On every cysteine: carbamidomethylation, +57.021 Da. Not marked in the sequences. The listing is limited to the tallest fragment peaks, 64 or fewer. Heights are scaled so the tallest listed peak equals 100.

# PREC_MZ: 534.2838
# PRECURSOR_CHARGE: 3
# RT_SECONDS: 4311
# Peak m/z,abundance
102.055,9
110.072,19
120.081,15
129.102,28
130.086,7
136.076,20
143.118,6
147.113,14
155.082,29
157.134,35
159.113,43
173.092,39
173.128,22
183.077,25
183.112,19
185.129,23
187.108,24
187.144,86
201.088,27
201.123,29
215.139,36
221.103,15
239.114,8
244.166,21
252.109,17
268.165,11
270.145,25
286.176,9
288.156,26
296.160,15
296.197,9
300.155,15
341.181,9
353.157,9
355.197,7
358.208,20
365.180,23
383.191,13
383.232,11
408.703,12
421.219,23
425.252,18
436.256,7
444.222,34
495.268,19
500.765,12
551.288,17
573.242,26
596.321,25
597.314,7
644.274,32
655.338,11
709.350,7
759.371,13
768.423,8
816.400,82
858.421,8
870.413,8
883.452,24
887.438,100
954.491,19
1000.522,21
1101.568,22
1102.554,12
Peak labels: 147.113 is y1+ | 244.166 is y2+ | 358.208 is y3+ | 495.268 is y4+ | 596.321 is y5+ | 816.400 is y7+ | 408.703 is y7++ | 887.438 is y8+ | 444.222 is y8++ | 1000.522 is y9+ | 500.765 is y9++ | 1101.568 is y10+ | 551.288 is y10++ | 201.088 is b2+ | 129.102 is y1-H2O+ | 130.086 is y1-NH3+ | 341.181 is y3-NH3+ | 870.413 is y8-NH3+ | 183.077 is b2-H2O+ | 296.160 is b3-H2O+ | 383.191 is b4-H2O+ | 102.055 is a1+ | 173.092 is a2+ | 286.176 is a3+ | 157.134 is AL-CO internal | 159.113 is SV-CO internal | 173.128 is LS-CO internal | 183.112 is LS-H2O internal | 185.129 is AL internal | 187.108 is SV internal | 187.144 is TL-CO internal | 201.123 is LS internal | 215.139 is TL internal | 221.103 is TH-H2O internal | 239.114 is TH internal | 252.109 is HN internal | 270.145 is SVT-H2O internal | 288.156 is SVT internal | 353.157 is THN internal | 110.072 is imm H | 136.076 is imm Y
Match: EALSVTLAGYTHNPK
Confidence: 99%
Formula: C71H113N19O23; Theoretical neutral mass: 1599.8257 Da; Backbone bonds with an ion: 10 of 14; Source protein: Uncharacterized protein (HCBAA847_0742, A0AAI8QGP9); Position in protein: 54-68; Observed mass: 1599.830 Da

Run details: Taxonomy: Helicobacter cinaedi CCUG 18818 = ATCC BAA-847. Experimental condition: strain: ATCC BAA-847. The peptides come from proteins digested with trypsin. Acquisition instrument: Q Exactive HF.